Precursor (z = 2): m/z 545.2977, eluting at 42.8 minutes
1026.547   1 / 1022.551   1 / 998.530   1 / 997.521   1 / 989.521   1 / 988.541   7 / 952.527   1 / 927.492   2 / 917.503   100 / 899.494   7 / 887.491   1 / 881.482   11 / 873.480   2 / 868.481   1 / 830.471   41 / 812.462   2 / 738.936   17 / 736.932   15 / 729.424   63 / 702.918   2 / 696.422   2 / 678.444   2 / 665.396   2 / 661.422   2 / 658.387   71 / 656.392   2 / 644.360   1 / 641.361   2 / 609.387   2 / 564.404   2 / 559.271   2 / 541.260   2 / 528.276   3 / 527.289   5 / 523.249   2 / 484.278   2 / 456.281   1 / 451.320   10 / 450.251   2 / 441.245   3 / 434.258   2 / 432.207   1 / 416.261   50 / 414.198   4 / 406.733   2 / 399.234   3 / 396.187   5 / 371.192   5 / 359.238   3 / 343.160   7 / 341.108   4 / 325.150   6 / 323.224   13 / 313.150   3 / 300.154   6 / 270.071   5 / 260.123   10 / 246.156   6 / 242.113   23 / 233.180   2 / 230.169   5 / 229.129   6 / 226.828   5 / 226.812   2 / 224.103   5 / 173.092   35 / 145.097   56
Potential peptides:
  TASTALEGIAR 0.99
Molecular formula: C45H80N14O17; Theoretical neutral mass: 1088.5826 Da; Share of listed intensity explained: 77%; Species: Bdellovibrio bacteriovorus
What each peak is: 246.156 is y2; 359.238 is y3; 416.261 is y4; 658.387 is y6; 729.424 is y7; 830.471 is y8; 917.503 is y9; 988.541 is y10; 173.092 is b2; 260.123 is b3; 432.207 is b5; 229.129 is y2-NH3; 399.234 is y4-NH3; 528.276 is y5-NH3; 641.361 is y6-NH3; 812.462 is y8-H2O; 406.733 is y8-H2O(2+); 899.494 is y9-H2O; 450.251 is y9-H2O(2+); 242.113 is b3-H2O; 343.160 is b4-H2O; 414.198 is b5-H2O; 145.097 is a2; 300.154 is int LEG; 371.192 is int ALEG

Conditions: Enzyme: trypsin. The mass spectrometer used for acquisition was Orbitrap Fusion Lumos.